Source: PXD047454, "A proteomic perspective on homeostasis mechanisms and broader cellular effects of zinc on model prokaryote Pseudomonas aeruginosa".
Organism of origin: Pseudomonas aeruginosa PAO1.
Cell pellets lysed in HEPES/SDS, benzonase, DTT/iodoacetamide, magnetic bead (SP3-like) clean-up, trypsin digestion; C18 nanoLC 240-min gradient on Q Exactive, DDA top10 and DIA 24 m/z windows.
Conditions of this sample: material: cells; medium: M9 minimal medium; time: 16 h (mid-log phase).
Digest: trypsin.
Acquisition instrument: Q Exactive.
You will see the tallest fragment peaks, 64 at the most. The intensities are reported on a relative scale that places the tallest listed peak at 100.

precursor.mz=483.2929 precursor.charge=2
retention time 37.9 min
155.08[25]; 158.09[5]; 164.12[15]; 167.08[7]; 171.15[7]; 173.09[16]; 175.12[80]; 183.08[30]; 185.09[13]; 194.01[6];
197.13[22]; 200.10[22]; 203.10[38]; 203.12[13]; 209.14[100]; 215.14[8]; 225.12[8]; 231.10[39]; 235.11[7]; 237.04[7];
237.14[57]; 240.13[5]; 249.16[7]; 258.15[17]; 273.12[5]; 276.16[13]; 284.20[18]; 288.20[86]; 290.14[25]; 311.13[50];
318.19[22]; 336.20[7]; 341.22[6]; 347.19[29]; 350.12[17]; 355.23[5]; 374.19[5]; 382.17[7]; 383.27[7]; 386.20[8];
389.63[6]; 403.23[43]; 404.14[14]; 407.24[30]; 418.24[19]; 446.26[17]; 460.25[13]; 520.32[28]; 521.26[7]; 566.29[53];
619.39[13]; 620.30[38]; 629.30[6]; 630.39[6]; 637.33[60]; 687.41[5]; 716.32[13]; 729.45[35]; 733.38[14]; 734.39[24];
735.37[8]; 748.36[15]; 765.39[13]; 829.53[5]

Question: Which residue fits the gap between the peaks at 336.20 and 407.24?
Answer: With a residue mass of 71.04, alanine (A) matches the gap of 71.04.

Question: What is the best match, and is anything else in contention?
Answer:
1) HVVAIVAEK	99%

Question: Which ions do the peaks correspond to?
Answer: {"276.16": "y2", "347.19": "y3", "446.26": "y4", "630.39": "y6", "729.45": "y7", "237.14": "b2", "336.20": "b3", "407.24": "b4", "520.32": "b5", "619.39": "b6", "258.15": "y2-18", "318.19": "b3-18", "209.14": "a2", "284.20": "internal VAI", "355.23": "internal AIVA", "383.27": "internal VVAI"}
Likely interfering peptide: EAQAYIDR, 2+, precursor 483.24. Ions: y1 175.12, y2 290.14, y3 403.23, y4 566.29, y5 637.33, y6 765.39